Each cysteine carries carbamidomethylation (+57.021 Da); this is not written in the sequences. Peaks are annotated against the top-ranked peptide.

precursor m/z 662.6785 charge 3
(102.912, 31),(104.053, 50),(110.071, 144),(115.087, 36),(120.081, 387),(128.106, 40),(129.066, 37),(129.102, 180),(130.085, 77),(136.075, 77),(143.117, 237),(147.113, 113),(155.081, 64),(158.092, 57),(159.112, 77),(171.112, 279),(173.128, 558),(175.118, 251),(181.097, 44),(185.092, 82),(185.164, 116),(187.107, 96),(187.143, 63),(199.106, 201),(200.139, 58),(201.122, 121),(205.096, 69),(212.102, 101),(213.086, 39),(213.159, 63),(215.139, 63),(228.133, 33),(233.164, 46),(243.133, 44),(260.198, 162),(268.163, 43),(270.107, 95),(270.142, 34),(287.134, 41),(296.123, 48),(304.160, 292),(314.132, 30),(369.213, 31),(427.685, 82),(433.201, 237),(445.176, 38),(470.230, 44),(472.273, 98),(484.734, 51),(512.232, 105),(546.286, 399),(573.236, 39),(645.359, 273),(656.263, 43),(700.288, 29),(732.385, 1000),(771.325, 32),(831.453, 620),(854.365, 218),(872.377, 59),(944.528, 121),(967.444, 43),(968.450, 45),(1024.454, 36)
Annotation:
104.05: imm(M)
129.07: int(GA)
143.12: a2
158.09: y1-NH3
159.11: int(VS-CO)
171.11: b2
175.12: y1
181.10: int(PT-H2O)
185.09: int(PS)
185.16: int(LV-CO)
187.11: int(VS)
187.14: int(TL-CO)
199.11: int(PT)
213.16: int(LV)
215.14: int(TL)
243.13: int(LE)
268.16: b3
270.14: int(APT)
287.13: y2-NH3
296.12: int(PSE-H2O)
304.16: y2
314.13: int(PSE)
369.21: b4
433.20: y3
445.18: int(PSEM)
512.23: int(PTPSE)
546.29: y4
645.36: y5
732.39: y6
831.45: y7
944.53: y8
Proposed peptide: VAPTPSEMGATLVSVLEER
Estimated probability: 0.99
Modified residues: none | Elemental formula: C85H144N22O30S | Monoisotopic mass: 1985.0139 Da | Error: -0.1 ppm | Explained intensity: 61% | Backbone bonds with an ion: 11 of 18 | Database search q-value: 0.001 | Precursor neutral mass: 1985.014 Da | Residues the ladder does not order: V1-A2, P5-T11

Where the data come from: The enzyme used for digestion was trypsin. For these measurements the instrument was Q Exactive. Fragments with a clear isotope pattern were recalculated as singly charged ions.